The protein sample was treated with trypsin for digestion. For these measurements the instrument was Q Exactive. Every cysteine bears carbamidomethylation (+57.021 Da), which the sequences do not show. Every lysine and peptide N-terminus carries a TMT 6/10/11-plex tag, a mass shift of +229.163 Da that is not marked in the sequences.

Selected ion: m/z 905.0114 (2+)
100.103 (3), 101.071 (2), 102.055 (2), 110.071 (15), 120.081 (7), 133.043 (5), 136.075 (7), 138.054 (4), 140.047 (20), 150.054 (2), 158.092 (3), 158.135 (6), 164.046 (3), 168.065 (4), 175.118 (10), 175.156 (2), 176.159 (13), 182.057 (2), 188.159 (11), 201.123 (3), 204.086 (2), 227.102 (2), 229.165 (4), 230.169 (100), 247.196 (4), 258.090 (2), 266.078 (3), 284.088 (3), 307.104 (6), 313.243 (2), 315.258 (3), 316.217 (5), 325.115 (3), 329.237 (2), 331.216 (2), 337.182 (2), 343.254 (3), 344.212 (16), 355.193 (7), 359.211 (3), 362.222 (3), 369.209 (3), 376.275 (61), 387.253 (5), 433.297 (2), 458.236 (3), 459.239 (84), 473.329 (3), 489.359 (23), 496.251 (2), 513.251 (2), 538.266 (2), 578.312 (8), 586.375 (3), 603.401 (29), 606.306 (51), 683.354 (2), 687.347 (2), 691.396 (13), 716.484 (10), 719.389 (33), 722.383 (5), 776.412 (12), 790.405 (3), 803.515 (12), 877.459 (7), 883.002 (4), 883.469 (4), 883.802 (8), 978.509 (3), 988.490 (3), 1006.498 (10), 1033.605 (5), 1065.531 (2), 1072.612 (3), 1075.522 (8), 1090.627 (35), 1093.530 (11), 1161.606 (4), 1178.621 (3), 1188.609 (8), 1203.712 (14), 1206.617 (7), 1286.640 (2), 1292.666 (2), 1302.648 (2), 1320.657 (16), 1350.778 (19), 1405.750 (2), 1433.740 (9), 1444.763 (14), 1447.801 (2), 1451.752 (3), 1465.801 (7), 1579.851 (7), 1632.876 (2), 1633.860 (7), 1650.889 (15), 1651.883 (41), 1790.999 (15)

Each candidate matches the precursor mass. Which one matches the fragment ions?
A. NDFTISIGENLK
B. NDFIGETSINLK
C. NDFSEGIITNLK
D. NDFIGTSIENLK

Chosen: B (NDFIGETSINLK).

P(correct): 0.95
Annotation:
102.055  imm E
120.081  imm F
201.123  SI internal
230.169  tag ion
316.217  a1
344.212  b1
376.275  y1
459.239  b2
489.359  y2
578.312  a3
586.375  y3-NH3
603.401  y3
606.306  b3
691.396  a4
716.484  y4
719.389  b4
776.412  b5
803.515  y5
978.509  a7
988.490  b7-H2O
1006.498  b7
1033.605  y7
1065.531  a8
1072.612  y8-H2O
1075.522  b8-H2O
1090.627  y8
1093.530  b8
1178.621  a9
1188.609  b9-H2O
1203.712  y9
1206.617  b9
1292.666  a10
1302.648  b10-H2O
1320.657  b10
1350.778  y10
1405.750  a11
1433.740  b11
1447.801  y11-H2O
1465.801  y11